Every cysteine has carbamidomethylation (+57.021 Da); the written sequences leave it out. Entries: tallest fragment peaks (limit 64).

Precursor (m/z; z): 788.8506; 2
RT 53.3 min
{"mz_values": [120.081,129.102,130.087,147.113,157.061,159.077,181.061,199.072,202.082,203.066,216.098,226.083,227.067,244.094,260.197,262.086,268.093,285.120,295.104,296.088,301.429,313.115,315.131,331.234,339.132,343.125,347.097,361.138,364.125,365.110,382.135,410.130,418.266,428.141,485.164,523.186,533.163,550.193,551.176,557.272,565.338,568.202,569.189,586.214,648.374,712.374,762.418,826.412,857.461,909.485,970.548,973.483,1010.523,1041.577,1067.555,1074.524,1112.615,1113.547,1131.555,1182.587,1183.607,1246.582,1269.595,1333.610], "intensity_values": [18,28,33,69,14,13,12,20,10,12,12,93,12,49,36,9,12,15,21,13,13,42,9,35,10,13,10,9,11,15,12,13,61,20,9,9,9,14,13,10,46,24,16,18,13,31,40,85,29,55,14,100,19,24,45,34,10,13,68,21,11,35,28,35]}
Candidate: ENSDGTFNM(ox)FSALK
Chance of being right: 0.99
Mods: oxidation on M9; Chemical formula: C67H101N17O25S; Calculated mass: 1575.6875 Da; Share of listed intensity explained: 74%; Bonds covered: 12 of 13; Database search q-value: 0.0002; Organism: Danio rerio
Peak assignments: y(1) (147.113), y(2) (260.197), y(3) (331.234), y(4) (418.266), y(5) (565.338), y(6) (712.374), y(7) (826.412), y(8) (973.483), y(9) (1074.524), y(10) (1131.555), y(11) (1246.582), y(12) (1333.610), b(2) (244.094), y(1)-H2O (129.102), y(1)-NH3 (130.087), y(6)-CH4SO (648.374), y(7)-CH4SO (762.418), y(8)-CH4SO (909.485), y(10)-CH4SO (1067.555), y(10)-H2O (1113.547), y(10)-H2O++ (557.272), y(11)-CH4SO (1182.587), b(2)-H2O (226.083), b(2)-NH3 (227.067), b(3)-H2O (313.115), b(4)-H2O (428.141), b(5)-H2O (485.164), b(6)-H2O (586.214), a(2) (216.098), GT internal (159.077), NS internal (202.082), SD internal (203.066), NM(ox) internal (262.086), SDGT internal (361.138), F immonium (120.081)

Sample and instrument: Source species: Danio rerio. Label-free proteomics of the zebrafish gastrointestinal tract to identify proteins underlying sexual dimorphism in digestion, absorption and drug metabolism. GI tract homogenized in 1% SDS with sonication; proteins run ~2 cm into 12% SDS-PAGE, in-gel reduction, alkylation and trypsin digestion; peptides extracted with formic acid/acetonitrile; label-free LC-MS/MS on Q Exactive HF. The sample: material: gastrointestinal tract. Digestion enzyme: trypsin. The fragmentation method was HCD, and the measurements were made on Q Exactive HF.